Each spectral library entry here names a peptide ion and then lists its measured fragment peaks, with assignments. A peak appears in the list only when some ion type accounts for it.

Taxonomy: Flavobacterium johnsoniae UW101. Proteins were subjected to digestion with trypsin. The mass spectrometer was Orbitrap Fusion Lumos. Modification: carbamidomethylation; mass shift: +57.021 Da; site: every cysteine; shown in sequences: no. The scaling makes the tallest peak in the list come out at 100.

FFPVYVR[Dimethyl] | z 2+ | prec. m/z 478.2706
120.080 70 imm F
169.133 22 int PV-CO
186.123 4 y1-NH3
197.128 10 int PV
203.149 1 y1
235.143 3 int VY-CO
263.138 3 int VY
267.148 35 a2
285.191 4 y2-NH3
295.142 3 b2
302.217 4 y2
331.204 16 y5 2+
360.190 8 int PVY
448.253 7 y3-NH3
459.258 2 int PVYV
465.280 45 y3
564.347 29 y4
644.373 7 y5-NH3
661.399 100 y5
808.466 2 y6
Conf.: 90%

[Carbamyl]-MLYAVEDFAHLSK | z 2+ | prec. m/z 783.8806
136.075 3 imm Y
147.058 5 a1
147.112 2 y1
181.107 1 int AH-CO
207.112 3 int YA-CO
209.102 2 int AH
223.154 3 int HL-CO
234.144 4 y2
235.107 4 int YA
249.159 2 int LY-CO
251.149 6 int HL
260.142 100 a2
277.153 1 int LY
288.137 31 b2
322.186 1 int AHL
334.175 2 int YAV
338.182 1 int HLS
347.228 3 y3
348.190 3 int LYA
356.171 4 int FAH
423.205 2 a3
451.199 16 b3
466.276 2 y4-H2O
469.253 2 int FAHL
471.195 2 int DFAH
484.285 12 y4
522.237 5 b4
555.323 5 y5
702.391 7 y6
817.417 6 y7
928.446 2 y8-H2O
946.459 10 y8
1045.526 12 y9
1116.561 13 y10
1262.610 1 y11-NH3
1279.624 15 y11
1392.706 2 y12
Conf.: 85%